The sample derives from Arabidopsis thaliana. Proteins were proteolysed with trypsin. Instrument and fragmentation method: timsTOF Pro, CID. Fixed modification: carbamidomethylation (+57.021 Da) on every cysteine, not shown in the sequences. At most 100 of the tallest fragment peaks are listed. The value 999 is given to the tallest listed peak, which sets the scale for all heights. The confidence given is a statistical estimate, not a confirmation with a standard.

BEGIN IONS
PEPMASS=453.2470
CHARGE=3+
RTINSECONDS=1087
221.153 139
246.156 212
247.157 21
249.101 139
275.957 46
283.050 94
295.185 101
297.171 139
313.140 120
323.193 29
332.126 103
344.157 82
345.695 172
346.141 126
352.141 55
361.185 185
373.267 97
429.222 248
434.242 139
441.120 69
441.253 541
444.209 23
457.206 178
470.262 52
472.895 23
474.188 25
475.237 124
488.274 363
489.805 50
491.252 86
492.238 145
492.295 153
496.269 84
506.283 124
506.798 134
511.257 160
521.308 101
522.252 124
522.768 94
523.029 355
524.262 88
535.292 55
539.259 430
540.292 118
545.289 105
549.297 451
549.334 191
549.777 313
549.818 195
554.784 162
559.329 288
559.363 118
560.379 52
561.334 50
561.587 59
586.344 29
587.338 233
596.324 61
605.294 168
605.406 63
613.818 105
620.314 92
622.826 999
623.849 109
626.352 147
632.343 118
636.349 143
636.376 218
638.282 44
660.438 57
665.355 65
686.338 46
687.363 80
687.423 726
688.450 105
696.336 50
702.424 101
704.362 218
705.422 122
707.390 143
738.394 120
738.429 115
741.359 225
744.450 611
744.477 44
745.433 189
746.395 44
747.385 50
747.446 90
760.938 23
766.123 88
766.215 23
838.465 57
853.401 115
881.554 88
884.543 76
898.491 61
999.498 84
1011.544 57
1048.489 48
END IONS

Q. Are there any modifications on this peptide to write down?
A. No reportable modification.

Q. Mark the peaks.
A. 246.156 (y2 +AR) | 361.185 (y3 +D) | 559.329 (y5 +VV) | 687.423 (y6 +K) | 744.450 (y7 +G) | 441.253 (y8++ +H) | 549.297 (y10++ +SE) | 622.826 (y11++ +F) | 898.491 (b8) | 344.157 (y3-NH3) | 540.292 (y10-H2O++) | 613.818 (y11-H2O++)

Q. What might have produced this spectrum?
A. LFSEHGKVVDAR
Probability correct: 99%

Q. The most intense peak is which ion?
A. m/z 622.826 = y11++; the last 11 residues (FSEHGKVVDAR), charge 2+.

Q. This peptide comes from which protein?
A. RNA-binding protein CP31B, chloroplastic (CP31B, Q9FGS0), residues 226 to 237; it is shared, with other genes numbering 2.